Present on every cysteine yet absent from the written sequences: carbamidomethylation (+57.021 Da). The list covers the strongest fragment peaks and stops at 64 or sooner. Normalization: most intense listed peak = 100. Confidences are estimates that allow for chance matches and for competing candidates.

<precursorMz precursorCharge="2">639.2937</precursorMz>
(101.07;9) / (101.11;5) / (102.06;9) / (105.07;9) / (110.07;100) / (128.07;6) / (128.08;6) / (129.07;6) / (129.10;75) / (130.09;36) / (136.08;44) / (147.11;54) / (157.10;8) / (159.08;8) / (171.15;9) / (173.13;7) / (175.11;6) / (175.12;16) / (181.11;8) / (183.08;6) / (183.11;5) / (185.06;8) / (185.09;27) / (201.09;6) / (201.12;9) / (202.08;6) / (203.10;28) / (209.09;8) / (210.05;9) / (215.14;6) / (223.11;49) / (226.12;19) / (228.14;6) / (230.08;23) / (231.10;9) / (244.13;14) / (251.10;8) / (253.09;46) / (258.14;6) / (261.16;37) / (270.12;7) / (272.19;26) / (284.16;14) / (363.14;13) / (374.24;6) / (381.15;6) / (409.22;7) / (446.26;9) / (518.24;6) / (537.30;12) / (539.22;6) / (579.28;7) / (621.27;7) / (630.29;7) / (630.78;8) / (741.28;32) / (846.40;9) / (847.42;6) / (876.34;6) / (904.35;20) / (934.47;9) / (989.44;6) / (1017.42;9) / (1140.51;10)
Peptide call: HDQSASDYLNK
Confidence: 0.99
Calculated mass: 1276.5684 Da; Error: +3.5 ppm; Share of listed intensity explained: 57%; Bonds covered: 8 of 10; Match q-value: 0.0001; Species: Caenorhabditis elegans; Order taken from the database: S4-A5, S6-D7
Assigned peaks:
(101.07;9) [imm. Q] / (101.11;5) [imm. K] / (102.06;9) [?] / (105.07;9) [?] / (110.07;100) [imm. H] / (128.07;6) [?] / (128.08;6) [?] / (129.07;6) [?] / (129.10;75) [y1-H2O] / (130.09;36) [y1-NH3] / (136.08;44) [imm. Y] / (147.11;54) [y1] / (157.10;8) [?] / (159.08;8) [internal SA] / (171.15;9) [?] / (173.13;7) [?] / (175.11;6) [?] / (175.12;16) [?] / (181.11;8) [?] / (183.08;6) [?] / (183.11;5) [?] / (185.06;8) [?] / (185.09;27) [?] / (201.09;6) [?] / (201.12;9) [?] / (202.08;6) [?] / (203.10;28) [?] / (209.09;8) [?] / (210.05;9) [?] / (215.14;6) [?] / (223.11;49) [?] / (226.12;19) [?] / (228.14;6) [internal LN] / (230.08;23) [?] / (231.10;9) [?] / (244.13;14) [y2-NH3] / (251.10;8) [?] / (253.09;46) [b2] / (258.14;6) [?] / (261.16;37) [y2] / (270.12;7) [b5²⁺] / (272.19;26) [?] / (284.16;14) [?] / (363.14;13) [b3-H2O] / (374.24;6) [y3] / (381.15;6) [b3] / (409.22;7) [?] / (446.26;9) [?] / (518.24;6) [?] / (537.30;12) [y4] / (539.22;6) [b5] / (579.28;7) [?] / (621.27;7) [?] / (630.29;7) [?] / (630.78;8) [p-NH3²⁺] / (741.28;32) [b7] / (846.40;9) [?] / (847.42;6) [?] / (876.34;6) [a8] / (904.35;20) [b8] / (934.47;9) [?] / (989.44;6) [a9] / (1017.42;9) [b9] / (1140.51;10) [y10]

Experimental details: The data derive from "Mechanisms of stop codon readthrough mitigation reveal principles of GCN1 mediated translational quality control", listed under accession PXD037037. The study's record names Caenorhabditis elegans and Homo sapiens. Protein digestion was performed with trypsin. Which instrument and fragmentation? Q Exactive HF and HCD.